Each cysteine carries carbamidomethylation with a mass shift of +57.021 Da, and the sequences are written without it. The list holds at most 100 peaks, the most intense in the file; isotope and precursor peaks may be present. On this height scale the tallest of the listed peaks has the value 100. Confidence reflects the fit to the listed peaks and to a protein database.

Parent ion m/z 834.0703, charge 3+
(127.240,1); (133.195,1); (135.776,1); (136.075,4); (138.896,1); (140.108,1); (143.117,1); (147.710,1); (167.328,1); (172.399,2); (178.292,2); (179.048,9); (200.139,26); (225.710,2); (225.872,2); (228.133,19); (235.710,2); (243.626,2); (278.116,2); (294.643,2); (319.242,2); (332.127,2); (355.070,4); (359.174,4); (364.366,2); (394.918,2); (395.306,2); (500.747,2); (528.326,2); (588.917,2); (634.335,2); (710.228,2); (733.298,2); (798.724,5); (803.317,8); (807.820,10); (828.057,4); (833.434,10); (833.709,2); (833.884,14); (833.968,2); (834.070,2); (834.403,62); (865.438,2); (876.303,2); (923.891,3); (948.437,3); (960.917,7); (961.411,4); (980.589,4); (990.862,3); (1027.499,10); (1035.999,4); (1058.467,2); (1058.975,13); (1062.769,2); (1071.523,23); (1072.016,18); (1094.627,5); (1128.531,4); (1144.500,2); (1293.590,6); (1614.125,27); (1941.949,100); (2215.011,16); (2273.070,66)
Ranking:
- NIMAEPDYIEDDNPELIRPQK, probable
Modifications: none
Molecular formula: C108H170N28O38S
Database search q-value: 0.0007
Taxon: Mus musculus
Measured neutral mass: 2499.189 Da
Fragment assignments:
- Imm-Y, 136.075
- a2, 200.139
- b2, 228.133
- int. MAE, 332.127
- b3, 359.174
- y4, 528.326
- int. PDYIED, 733.298
- p 3+, 834.070
- y14 2+, 865.438
- y8, 980.589
- y17 2+, 1035.999
- y18 2+, 1071.523
- y18 2+ isotope, 1072.016
- y9, 1094.627
- y19-NH3 2+, 1128.531
- y16, 1941.949
- y19, 2273.070

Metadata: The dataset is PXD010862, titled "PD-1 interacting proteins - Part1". The sample was obtained from Mus musculus. Short-term expanded CD4+ T cells were lysed in n-dodecyl-β-maltoside buffer. Affinity purification was on Strep-Tactin beads with D-biotin elution, then tryptic digestion. Analysis was on an Orbitrap Fusion Lumos using DDA HCD for the spectral library and SWATH-MS for quantification. Experimental condition: material: CD4+ effector T cells; extract: Strep-Tactin affinity purification of PD-1 complexes. Protein digestion was performed with trypsin. Measured on Orbitrap Fusion Lumos. Fragments with a clear isotope pattern were recalculated as singly charged ions.